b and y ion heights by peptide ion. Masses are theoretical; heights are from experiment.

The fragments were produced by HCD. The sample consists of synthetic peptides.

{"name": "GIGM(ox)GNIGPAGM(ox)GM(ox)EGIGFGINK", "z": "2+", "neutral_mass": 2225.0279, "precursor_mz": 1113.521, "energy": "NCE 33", "peaks": [[147.11,16.4,"y1"],[171.11,14.1,"b2"],[228.13,33.5,"b3"],[261.16,88.3,"y2"],[374.24,12.6,"y3"],[375.17,8.5,"b4"],[431.26,56.2,"y4"],[432.19,13.9,"b5"],[546.23,14.8,"b6"],[578.33,20.2,"y5"],[635.35,100.0,"y6"],[643.30,7.3,"y12^2+"],[659.32,12.5,"b7"],[748.44,18.3,"y7"],[784.37,10.3,"y16^2+"],[805.46,43.5,"y8"],[934.50,16.9,"y9"],[1138.56,13.5,"y11"],[1342.61,7.5,"y13"],[1510.70,6.9,"y15"],[1567.72,22.2,"y16"]]}

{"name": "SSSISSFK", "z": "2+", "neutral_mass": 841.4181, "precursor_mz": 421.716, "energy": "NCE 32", "peaks": [[147.11,18.4,"y1"],[175.07,54.4,"b2"],[234.63,0.1,"y4^2+"],[262.10,5.4,"b3"],[291.17,1.2,"y5^2+"],[294.18,17.2,"y2"],[334.68,1.1,"y6^2+"],[375.19,2.2,"b4"],[378.20,2.1,"y7^2+"],[381.21,15.4,"y3"],[462.22,0.6,"b5"],[468.25,70.3,"y4"],[549.25,0.1,"b6"],[581.33,31.0,"y5"],[668.36,100.0,"y6"],[755.39,20.5,"y7"]]}

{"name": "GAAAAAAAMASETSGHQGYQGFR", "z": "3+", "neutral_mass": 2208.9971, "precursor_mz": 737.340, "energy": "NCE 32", "peaks": [[129.07,29.9,"b2"],[136.07,52.8,"Imm-Y"],[175.12,100.0,"y1"],[200.10,44.3,"b3"],[271.14,44.1,"b4"],[322.19,18.6,"y2"],[342.18,38.7,"b5"],[379.21,5.6,"y3"],[413.21,39.8,"b6"],[484.25,22.7,"b7"],[507.27,14.5,"y4"],[555.29,10.4,"b8"],[568.77,3.5,"y10^2+"],[619.29,20.2,"y11^2+"],[670.33,19.3,"y5"],[678.30,26.3,"b16^2+"],[727.35,26.6,"y6"],[762.84,13.5,"y14^2+"],[828.37,19.2,"y15^2+"],[855.41,1.9,"y7"],[863.88,28.3,"y16^2+"],[934.92,15.2,"y18^2+"],[970.44,17.2,"y19^2+"],[1049.49,17.1,"y9"],[1161.52,3.0,"b14"],[1355.60,4.5,"b16"],[1453.65,12.8,"y13"],[1726.76,3.7,"y16"]]}

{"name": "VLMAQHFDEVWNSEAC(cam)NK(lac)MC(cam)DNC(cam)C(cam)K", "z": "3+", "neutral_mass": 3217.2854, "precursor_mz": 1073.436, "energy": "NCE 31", "peaks": [[147.11,78.4,"y1"],[213.16,23.2,"b2"],[344.20,7.8,"b3"],[415.24,5.2,"b4"],[471.73,0.9,"b8^2+"],[536.25,8.2,"b9^2+"],[543.30,16.5,"b5"],[581.22,39.1,"y4"],[678.82,16.1,"b11^2+"],[680.35,6.8,"b6"],[766.77,3.9,"y11^2+"],[779.36,17.1,"b13^2+"],[827.42,15.9,"b7"],[843.88,2.4,"b14^2+"],[879.40,6.7,"b15^2+"],[942.45,37.7,"b8"],[1071.49,47.1,"b9"],[1170.56,100.0,"b10"],[1356.64,23.5,"b11"],[1470.68,16.8,"b12"],[1686.76,1.8,"b14"],[1757.80,4.5,"b15"]]}

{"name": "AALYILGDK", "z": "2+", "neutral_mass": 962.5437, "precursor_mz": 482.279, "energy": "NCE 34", "peaks": [[143.08,39.1,"b2"],[147.11,36.6,"y1"],[256.17,28.6,"b3"],[262.14,14.4,"y2"],[319.16,71.7,"y3"],[432.25,88.8,"y4"],[545.33,77.4,"y5"],[708.39,100.0,"y6"],[821.48,48.1,"y7"],[892.51,9.1,"y8"]]}

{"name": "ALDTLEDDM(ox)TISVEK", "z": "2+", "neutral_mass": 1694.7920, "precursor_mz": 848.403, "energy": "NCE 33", "peaks": [[147.11,27.9,"y1"],[185.13,57.6,"b2"],[276.16,22.0,"y2"],[300.16,39.6,"b3"],[375.22,10.2,"y3"],[401.20,44.2,"b4"],[462.26,100.0,"y4"],[514.29,11.2,"b5"],[575.34,22.8,"y5"],[643.33,7.0,"b6"],[676.39,21.0,"y6"],[1053.48,28.4,"y9"],[1182.52,58.4,"y10"],[1295.60,18.7,"y11"],[1396.65,9.7,"y12"]]}

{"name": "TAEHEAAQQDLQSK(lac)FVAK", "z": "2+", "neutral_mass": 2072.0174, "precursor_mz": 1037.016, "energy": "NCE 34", "peaks": [[147.11,29.3,"y1"],[218.15,63.6,"y2"],[317.22,34.5,"y3"],[439.19,59.8,"b4"],[464.29,45.9,"y4"],[541.23,22.6,"b10^2+"],[568.24,100.0,"b5"],[639.27,62.2,"b6"],[664.40,33.5,"y5"],[705.32,11.8,"b13^2+"],[710.31,47.2,"b7"],[751.43,44.2,"y6"],[838.37,43.6,"b8"],[879.49,20.7,"y7"],[886.45,27.2,"y15^2+"],[992.58,19.4,"y8"],[1081.45,27.6,"b10"],[1194.54,32.0,"b11"],[1235.66,26.6,"y10"],[1322.60,21.1,"b12"],[1363.72,22.4,"y11"],[1409.63,32.7,"b13"],[1434.76,47.6,"y12"],[1505.80,45.0,"y13"],[1634.84,26.0,"y14"]]}

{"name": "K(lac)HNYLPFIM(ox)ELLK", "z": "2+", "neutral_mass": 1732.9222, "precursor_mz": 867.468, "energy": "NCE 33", "peaks": [[147.11,23.2,"y1"],[260.20,12.6,"y2"],[338.18,100.0,"b2"],[373.28,7.6,"y3"],[452.23,27.1,"b3"],[615.29,20.7,"b4"],[649.36,4.8,"y5"],[728.37,36.2,"b5"],[972.49,12.7,"b7"],[1006.56,27.6,"y8"],[1085.58,9.4,"b8"],[1282.71,7.6,"y10"]]}